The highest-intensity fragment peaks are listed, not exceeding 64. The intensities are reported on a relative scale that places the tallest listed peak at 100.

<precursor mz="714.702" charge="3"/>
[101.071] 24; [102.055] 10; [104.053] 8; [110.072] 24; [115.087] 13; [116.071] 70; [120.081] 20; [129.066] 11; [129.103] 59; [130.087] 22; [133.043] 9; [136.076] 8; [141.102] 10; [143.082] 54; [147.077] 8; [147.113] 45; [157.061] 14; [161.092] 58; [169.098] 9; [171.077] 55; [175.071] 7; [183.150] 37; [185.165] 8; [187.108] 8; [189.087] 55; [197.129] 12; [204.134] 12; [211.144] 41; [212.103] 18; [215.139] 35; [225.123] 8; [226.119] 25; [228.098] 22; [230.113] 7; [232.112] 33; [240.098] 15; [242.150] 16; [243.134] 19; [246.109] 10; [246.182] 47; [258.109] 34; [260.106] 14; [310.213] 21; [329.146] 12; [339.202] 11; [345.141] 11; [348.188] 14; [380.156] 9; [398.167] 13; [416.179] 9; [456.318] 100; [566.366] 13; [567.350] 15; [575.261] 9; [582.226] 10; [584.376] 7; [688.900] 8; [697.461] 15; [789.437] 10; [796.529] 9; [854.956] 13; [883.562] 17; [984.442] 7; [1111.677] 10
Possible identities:
1. STSSAMGGSHQDLSVIQPIVK (99%)
Mods: none | Molecular formula: C90H152N26O32S | Calculated mass: 2141.0787 Da | Bond coverage: 12 of 20 | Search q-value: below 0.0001 | Protein match: Rab-3A-interacting protein (Rab3ip, Q68EF0) | Position in protein: 240-260 | Neutral mass: 2141.084 Da | Stretches of unproven order: S1-T2, S3-A5, G7-S9, H10-Q11, D12-L13, P18-I19
Peaks accounted for: immonium Q = 101.07; immonium M = 104.05; immonium H = 110.07; y1-H2O = 129.10; y1-NH3 = 130.09; int SS-CO = 147.08; y1 = 147.11; int SS-H2O = 157.06; a2 = 161.09; int SV-H2O = 169.10; b2-H2O = 171.08; int SS = 175.07; int PI-CO = 183.15; int SV = 187.11; b2 = 189.09; int PI = 211.14; int QP = 226.12; int SSA-H2O = 228.10; int IQ = 242.15; int SSA = 246.11; y2 = 246.18; b3-H2O = 258.11; int AMG = 260.11; int PIV = 310.21; int IQP = 339.20; b4-H2O = 345.14; b5-H2O = 416.18; y4 = 456.32; y5-NH3 = 567.35; y5 = 584.38; y12^2 = 688.90; y6 = 697.46; y15^2 = 789.44; y7 = 796.53; y16^2 = 854.96; y8 = 883.56; y10 = 1111.68

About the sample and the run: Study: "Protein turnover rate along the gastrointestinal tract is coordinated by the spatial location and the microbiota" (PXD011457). The material is from Mus musculus. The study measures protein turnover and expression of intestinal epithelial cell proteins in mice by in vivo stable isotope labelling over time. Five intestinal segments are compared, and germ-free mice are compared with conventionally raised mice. Recorded for this sample: fraction: SAX fraction pH 11. Digestion protease: trypsin. Fragmentation was carried out by HCD.